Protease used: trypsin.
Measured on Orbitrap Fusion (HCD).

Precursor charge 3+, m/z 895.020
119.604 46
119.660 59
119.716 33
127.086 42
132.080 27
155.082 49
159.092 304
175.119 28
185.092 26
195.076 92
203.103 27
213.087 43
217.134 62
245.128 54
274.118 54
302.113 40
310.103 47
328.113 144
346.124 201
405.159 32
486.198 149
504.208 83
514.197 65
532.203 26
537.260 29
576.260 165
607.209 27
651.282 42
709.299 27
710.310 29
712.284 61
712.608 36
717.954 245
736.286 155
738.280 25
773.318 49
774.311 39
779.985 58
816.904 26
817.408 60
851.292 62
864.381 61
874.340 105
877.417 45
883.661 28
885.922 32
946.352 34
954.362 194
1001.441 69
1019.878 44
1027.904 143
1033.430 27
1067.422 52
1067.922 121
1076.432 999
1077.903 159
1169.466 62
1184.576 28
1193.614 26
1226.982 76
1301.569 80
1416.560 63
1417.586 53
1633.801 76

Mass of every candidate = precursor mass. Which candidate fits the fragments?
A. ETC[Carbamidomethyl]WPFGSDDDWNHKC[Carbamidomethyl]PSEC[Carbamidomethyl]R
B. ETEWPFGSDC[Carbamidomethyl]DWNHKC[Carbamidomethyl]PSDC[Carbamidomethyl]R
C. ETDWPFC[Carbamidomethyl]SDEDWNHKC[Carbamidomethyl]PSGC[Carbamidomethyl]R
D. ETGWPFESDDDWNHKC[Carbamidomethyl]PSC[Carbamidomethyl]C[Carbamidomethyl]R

Choice C, ETDWPFC[Carbamidomethyl]SDEDWNHKC[Carbamidomethyl]PSGC[Carbamidomethyl]R. Matched fragment ions of the b and y series: 3 for A, 2 for B, 16 for C and 2 for D.

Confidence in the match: confident
Interpreted peaks:
159.092  imm. W
175.119  y1
185.092  int PS
203.103  a2
213.087  b2-H2O
217.134  int PF-CO
245.128  int PF
274.118  int DW-CO
302.113  int DW
328.113  b3-H2O
346.124  b3
405.159  int PFC[Carbamidomethyl]
504.208  a4
514.197  b4-H2O
532.203  b4
576.260  y5
651.282  y10++
736.286  y6
773.318  y12++
779.985  y18+++
864.381  y7
874.340  y14++
954.362  y15++
1001.441  y8
1027.904  y16++
1067.422  y17-H2O++
1067.922  y17-NH3++
1076.432  y17++
1169.466  y18++
1226.982  y19++
1301.569  y10